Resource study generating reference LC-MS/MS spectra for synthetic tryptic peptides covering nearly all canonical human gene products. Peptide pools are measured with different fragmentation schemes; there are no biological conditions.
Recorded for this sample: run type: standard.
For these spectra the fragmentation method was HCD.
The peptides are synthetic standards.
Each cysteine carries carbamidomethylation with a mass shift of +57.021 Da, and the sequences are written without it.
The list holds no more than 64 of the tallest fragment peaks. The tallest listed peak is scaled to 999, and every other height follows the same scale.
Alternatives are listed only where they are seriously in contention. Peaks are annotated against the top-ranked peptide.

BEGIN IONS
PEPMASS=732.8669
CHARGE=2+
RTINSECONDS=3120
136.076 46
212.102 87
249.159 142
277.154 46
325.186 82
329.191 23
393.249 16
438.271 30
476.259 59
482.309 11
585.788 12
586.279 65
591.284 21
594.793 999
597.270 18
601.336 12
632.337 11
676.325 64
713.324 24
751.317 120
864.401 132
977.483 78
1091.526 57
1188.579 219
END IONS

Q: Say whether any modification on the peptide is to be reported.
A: No, none.

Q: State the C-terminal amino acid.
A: It is arginine (R).

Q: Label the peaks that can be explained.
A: y3 329.191, y4 476.259, y5 591.284, y6 751.317, y7 864.401, y8 977.483, y9 1091.526, y10 1188.579, y10(2+) 594.793, y11(2+) 676.325, b2 277.154, b5 601.336, y10-18(2+) 585.788, y10-17(2+) 586.279, a2 249.159, PN internal 212.102, PNL internal 325.186, PNLL internal 438.271, PNLLCD internal 713.324, imm. Y 136.076

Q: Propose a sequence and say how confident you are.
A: {"LYPNLLCDFGPR": "99%"}

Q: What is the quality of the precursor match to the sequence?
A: Against the calculated m/z of 732.8688, the error is -2.6 ppm.